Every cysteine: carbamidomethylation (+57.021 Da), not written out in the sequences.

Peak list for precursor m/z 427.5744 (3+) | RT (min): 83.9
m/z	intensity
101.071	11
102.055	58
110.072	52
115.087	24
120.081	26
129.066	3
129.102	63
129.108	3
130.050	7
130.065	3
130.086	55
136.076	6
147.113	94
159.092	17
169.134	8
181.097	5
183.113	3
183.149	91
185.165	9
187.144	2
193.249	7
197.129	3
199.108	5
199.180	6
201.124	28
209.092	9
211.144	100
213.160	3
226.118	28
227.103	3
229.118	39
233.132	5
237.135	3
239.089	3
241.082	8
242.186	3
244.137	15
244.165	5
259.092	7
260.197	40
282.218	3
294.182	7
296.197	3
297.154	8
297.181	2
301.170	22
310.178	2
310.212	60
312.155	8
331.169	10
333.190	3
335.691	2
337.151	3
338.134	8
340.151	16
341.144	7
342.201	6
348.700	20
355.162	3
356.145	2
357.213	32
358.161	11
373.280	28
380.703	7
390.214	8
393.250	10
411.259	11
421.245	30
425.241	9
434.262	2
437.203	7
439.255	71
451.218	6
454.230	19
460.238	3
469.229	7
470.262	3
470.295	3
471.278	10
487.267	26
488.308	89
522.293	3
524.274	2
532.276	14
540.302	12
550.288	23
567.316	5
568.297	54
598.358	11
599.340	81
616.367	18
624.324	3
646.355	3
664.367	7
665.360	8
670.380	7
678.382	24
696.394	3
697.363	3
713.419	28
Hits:
  PLVEEPQN[+0.9840]LIK (confident)
Formula: C58H97N13O19; Monoisotopic mass: 1279.7024 Da; Precursor error: -0.8 ppm; Intensity explained: 75%; Protein: Albumin (ALB, P02768); Protein positions: 403-413; Neutral mass: 1279.701 Da; Order taken from the database: P1-L2
Fragment annotation: [(101.071, "imm(Q)"), (102.055, "imm(E)"), (129.102, "y1-H2O"), (130.086, "y1-NH3"), (147.113, "y1"), (183.149, "a2"), (185.165, "internal LV-CO"), (187.144, "y3^2"), (199.108, "internal EP-CO"), (201.124, "internal VE-CO"), (209.092, "internal EP-H2O"), (211.144, "b2"), (213.160, "internal LV"), (226.118, "internal PQ"), (227.103, "internal EP"), (229.118, "internal VE"), (241.082, "internal EE-H2O"), (242.186, "y2-H2O"), (259.092, "internal EE"), (260.197, "y2"), (282.218, "a3"), (310.212, "b3"), (337.151, "internal EPQ-H2O"), (338.134, "internal EEP-H2O"), (340.151, "internal VEE-H2O"), (341.144, "internal PQN[+0.9840]"), (342.201, "internal LVE"), (348.700, "y6-NH3^2"), (355.162, "internal EPQ"), (356.145, "internal EEP"), (357.213, "y6^2"), (358.161, "internal VEE"), (373.280, "y3"), (411.259, "a4"), (421.245, "b4-H2O"), (439.255, "b4"), (454.230, "internal PQN[+0.9840]L"), (470.262, "internal QN[+0.9840]LI"), (470.295, "y4-H2O"), (471.278, "y4-NH3"), (488.308, "y4"), (540.302, "a5"), (550.288, "b5-H2O"), (567.316, "internal PQN[+0.9840]LI"), (568.297, "b5"), (599.340, "y5-NH3"), (616.367, "y5"), (696.394, "y6-NH3"), (713.419, "y6")]

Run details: Taxonomy: Homo sapiens. Digestion was done with trypsin. Fragmentation type: HCD.